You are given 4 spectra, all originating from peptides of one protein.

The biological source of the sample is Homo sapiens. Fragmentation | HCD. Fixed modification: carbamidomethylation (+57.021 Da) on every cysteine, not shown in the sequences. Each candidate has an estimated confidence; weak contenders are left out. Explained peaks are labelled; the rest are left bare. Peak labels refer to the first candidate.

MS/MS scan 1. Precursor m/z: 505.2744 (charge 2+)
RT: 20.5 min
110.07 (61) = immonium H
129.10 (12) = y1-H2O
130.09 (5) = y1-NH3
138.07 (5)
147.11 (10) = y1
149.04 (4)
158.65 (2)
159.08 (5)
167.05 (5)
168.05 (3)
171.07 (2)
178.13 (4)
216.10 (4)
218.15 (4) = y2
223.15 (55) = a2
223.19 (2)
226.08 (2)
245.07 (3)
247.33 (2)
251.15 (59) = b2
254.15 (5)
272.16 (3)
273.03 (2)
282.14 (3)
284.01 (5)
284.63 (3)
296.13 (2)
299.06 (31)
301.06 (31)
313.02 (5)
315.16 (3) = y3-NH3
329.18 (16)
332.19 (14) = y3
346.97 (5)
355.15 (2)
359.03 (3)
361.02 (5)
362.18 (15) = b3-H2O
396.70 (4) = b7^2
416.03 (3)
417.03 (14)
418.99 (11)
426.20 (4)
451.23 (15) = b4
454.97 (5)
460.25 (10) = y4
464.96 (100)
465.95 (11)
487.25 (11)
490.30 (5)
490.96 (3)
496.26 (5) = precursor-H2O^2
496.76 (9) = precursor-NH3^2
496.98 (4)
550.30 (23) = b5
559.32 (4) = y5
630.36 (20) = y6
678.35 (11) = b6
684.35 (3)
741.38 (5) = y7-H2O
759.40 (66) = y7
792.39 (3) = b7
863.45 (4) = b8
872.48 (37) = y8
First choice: HLEAVQNAK
Match confidence: 0.99

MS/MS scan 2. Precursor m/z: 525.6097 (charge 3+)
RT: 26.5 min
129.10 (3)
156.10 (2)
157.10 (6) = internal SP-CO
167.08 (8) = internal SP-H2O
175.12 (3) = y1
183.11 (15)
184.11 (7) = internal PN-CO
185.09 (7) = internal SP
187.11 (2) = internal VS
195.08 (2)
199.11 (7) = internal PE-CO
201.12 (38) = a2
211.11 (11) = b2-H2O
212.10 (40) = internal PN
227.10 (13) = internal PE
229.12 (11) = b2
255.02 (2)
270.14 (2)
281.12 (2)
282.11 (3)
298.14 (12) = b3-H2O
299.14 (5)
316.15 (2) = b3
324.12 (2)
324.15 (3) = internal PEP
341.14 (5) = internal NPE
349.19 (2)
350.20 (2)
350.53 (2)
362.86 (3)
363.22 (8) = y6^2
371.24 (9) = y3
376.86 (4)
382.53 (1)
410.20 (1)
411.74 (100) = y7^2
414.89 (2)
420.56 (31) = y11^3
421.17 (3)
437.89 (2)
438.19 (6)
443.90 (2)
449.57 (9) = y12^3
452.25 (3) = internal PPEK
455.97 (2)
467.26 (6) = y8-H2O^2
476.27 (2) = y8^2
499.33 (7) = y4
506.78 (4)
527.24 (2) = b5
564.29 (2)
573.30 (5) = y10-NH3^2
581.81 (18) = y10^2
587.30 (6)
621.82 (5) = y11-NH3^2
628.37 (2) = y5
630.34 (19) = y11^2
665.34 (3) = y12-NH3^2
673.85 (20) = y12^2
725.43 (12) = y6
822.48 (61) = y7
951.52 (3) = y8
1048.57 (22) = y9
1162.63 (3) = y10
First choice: EVSPNPEPPEKPVR
Match confidence: 0.99

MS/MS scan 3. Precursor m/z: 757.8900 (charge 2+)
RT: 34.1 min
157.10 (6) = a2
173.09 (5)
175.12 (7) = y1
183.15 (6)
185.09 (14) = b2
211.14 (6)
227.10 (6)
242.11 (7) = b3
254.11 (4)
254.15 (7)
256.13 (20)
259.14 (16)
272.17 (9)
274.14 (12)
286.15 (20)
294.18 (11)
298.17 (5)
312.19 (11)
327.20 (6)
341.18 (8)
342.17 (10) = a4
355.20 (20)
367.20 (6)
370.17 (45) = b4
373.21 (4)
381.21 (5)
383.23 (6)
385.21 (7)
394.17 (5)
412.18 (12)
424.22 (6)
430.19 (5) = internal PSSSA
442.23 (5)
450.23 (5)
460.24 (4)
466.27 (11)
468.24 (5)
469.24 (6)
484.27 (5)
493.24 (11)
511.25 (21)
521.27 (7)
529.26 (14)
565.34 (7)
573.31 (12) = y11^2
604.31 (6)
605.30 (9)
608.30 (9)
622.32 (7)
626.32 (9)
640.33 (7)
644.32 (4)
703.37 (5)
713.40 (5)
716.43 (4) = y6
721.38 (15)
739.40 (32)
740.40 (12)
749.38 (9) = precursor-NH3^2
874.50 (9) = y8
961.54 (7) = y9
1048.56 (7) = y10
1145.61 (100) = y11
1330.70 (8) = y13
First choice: PSGQPSSSATEVVLR
Match confidence: 0.99

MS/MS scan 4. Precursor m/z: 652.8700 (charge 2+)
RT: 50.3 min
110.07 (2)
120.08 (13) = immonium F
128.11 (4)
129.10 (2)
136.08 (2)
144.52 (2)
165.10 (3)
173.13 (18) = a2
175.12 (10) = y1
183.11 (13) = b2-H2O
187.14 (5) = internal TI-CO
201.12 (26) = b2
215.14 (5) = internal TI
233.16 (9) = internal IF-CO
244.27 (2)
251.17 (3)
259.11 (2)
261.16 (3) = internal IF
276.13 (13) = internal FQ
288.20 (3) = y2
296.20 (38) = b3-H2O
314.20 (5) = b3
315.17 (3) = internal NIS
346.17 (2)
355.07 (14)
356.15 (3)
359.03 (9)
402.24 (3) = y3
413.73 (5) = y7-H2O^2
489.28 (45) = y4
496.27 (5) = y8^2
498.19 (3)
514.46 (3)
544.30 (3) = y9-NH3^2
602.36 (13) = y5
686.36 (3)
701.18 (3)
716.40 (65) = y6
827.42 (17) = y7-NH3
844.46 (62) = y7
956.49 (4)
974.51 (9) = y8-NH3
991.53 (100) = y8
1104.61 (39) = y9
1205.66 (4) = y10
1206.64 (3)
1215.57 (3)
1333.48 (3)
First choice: VTIFQNISNLR
Match confidence: 0.99

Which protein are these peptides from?
Bridging integrator 2 (BIN2, Q9UBW5).

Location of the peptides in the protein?
HLEAVQNAK (155-163), VTIFQNISNLR (207-217), PSGQPSSSATEVVLR (376-390), EVSPNPEPPEKPVR (464-477).

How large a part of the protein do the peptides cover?
covered=49; length=565 residues; coverage=9%